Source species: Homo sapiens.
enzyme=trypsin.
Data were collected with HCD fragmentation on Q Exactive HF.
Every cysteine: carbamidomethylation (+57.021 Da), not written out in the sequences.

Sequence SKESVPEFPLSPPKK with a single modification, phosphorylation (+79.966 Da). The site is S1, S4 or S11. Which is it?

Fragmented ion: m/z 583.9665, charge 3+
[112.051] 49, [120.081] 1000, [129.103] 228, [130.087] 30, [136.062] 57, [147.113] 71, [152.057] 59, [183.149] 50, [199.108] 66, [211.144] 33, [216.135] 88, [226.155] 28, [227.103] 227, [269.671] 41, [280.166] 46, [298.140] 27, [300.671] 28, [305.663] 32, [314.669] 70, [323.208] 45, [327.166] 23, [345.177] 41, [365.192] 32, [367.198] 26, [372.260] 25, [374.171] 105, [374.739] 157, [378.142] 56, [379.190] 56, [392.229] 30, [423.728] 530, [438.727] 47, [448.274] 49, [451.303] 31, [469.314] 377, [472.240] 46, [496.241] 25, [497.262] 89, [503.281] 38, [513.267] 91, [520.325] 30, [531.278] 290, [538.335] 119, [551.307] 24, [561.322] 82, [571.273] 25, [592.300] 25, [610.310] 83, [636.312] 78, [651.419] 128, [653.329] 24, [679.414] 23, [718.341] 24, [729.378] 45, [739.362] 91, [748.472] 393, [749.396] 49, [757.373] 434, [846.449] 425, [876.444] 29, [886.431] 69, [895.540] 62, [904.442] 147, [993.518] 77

The ion evidence from y7²⁺ at 423.728, b7 at 757.373 and y7 at 846.449 matches a modified S11 and not a modification on S4. Judged by y7²⁺ at 423.728, b7 at 757.373 and y7 at 846.449, the fit is to S11 and not to S1. The location is S11: SKESVPEFPLS(+79.97)PPKK.

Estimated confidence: confident
Identified fragments: 120.08 Imm-F | 129.10 y1-H2O | 130.09 y1-NH3 | 147.11 y1 | 183.15 int. PL-CO | 199.11 b2-NH3 | 211.14 int. PL | 216.14 b2 | 226.16 int. PK | 227.10 int. PE | 269.67 y5-H3PO4²⁺ | 305.66 b6-H2O²⁺ | 314.67 b6²⁺ | 323.21 int. PPK | 327.17 b3-H2O | 345.18 b3 | 372.26 y3 | 374.17 int. PEF | 374.74 y7-H3PO4²⁺ | 378.14 int. PLS(+79.97) | 379.19 b7²⁺ | 423.73 y7²⁺ | 448.27 y8-H3PO4²⁺ | 451.30 y4-H2O | 469.31 y4 | 497.26 y8²⁺ | 503.28 a5 | 513.27 b5-H2O | 531.28 b5 | 538.34 y5-H3PO4 | 551.31 parent-H3PO4³⁺ | 561.32 y10-H3PO4²⁺ | 592.30 b11-H3PO4²⁺ | 610.31 y10²⁺ | 636.31 y5 | 651.42 y6-H3PO4 | 729.38 a7 | 739.36 b7-H2O | 748.47 y7-H3PO4 | 749.40 y6 | 757.37 b7 | 846.45 y7 | 876.44 a8 | 886.43 b8-H2O | 895.54 y8-H3PO4 | 904.44 b8 | 993.52 y8